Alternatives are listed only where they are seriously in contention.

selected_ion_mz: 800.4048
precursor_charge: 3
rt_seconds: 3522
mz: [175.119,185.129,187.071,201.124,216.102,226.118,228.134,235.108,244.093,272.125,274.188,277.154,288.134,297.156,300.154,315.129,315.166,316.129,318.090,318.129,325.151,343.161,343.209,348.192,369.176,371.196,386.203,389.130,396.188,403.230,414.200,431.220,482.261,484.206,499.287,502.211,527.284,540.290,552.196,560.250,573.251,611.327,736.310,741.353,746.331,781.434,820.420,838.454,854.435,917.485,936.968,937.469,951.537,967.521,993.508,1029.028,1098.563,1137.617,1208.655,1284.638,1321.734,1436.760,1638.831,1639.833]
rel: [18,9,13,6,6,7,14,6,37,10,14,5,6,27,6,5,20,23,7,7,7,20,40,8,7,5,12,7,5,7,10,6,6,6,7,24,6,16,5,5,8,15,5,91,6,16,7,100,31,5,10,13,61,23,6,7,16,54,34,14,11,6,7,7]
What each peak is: y1 +R at 175.119 | y2 +V at 274.188 | y3 +E at 403.230 | y4 +H at 540.290 | y5 +A at 611.327 | y7 +GL at 781.434 | y8 +G at 838.454 | y9 +L at 951.537 | y10 +W at 1137.617 | y11 +A at 1208.655 | y12 +L at 1321.734 | y13 +D at 1436.760 | y15 +SD at 1638.831 | y17++ +YA at 936.968 | y18++ +L at 993.508 | y19++ +A at 1029.028 | b2 +AD at 187.071 | b3 +G at 244.093 | b4 +V at 343.161 | b5 +A at 414.200 | b6 +L at 527.284 | y3-NH3 at 386.203 | y21-NH3++ at 1098.563 | b4-H2O at 325.151 | b5-H2O at 396.188 | a4 at 315.166 | a6 at 499.287 | int AL at 185.129 | int GVA at 228.134 | int YA at 235.108 | int DGV at 272.125 | int LY at 277.154 | int DLA at 300.154 | int ALY at 348.192 | int ASDD at 389.130 | y17++ isotope at 937.469 | y15 isotope at 1639.833
First choice: ADGVALYASDDLAWLGGLAHEVR
Probability correct: 0.99
Alternatives: none in contention
Modifications: none
Chemical formula: C107H163N29O34
Calculated monoisotopic mass: 2398.1917 Da
Bond coverage: 18 of 22
Precursor neutral mass: 2398.193 Da
Probably co-isolated: WEWMLLPGEDPAR (2+), giving b2 at 316.129 | y3 at 343.209 | b3 at 502.211 | y7 at 741.353 | b5 at 746.331 | y8 at 854.435 | y9 at 967.521 | y11 at 1284.638

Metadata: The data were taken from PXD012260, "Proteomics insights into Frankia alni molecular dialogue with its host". Sample source (organism): Frankia alni ACN14a. Conditions of this sample: strain: ACN14a. Enzymatic digestion was performed using trypsin. The measurements were made on Q Exactive.